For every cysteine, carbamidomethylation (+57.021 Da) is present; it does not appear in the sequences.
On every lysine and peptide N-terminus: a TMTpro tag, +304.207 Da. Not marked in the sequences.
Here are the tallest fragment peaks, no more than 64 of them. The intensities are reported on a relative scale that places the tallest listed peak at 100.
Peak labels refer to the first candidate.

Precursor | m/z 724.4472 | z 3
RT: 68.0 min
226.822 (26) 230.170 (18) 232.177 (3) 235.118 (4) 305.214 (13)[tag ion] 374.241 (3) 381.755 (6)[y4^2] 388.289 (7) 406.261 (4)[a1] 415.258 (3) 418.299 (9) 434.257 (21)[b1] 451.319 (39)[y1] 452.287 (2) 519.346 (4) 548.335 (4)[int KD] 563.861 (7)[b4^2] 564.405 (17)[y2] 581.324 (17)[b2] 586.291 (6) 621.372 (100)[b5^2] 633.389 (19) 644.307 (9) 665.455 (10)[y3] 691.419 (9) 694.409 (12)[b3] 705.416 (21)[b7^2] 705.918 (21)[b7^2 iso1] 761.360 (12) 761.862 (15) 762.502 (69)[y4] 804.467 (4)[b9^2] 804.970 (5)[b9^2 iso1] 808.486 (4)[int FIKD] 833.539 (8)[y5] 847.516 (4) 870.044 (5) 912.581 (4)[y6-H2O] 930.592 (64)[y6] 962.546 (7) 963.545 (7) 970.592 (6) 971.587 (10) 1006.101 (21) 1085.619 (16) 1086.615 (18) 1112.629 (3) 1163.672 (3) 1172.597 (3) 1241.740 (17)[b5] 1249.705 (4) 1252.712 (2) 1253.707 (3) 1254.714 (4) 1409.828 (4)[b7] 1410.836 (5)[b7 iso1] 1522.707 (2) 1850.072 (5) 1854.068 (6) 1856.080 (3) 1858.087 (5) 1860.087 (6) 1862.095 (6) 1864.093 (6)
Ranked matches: {"EFIKDPAPTLK": "99%"}
Formula: C83[13C]21H170N16[15N]6O26
Matched intensity: 61%
Bonds covered: 10 of 10
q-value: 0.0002
Residues whose order the peaks leave open: none

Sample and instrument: Sample source (organism): Bdellovibrio bacteriovorus HD100. Conditions of this sample: strain: HD100 and K-12 MG1655; material: cell pellet; genotype: wild type; medium: Ca/HEPES buffer. Proteolysis was carried out with trypsin. Instrument: Orbitrap Fusion Lumos.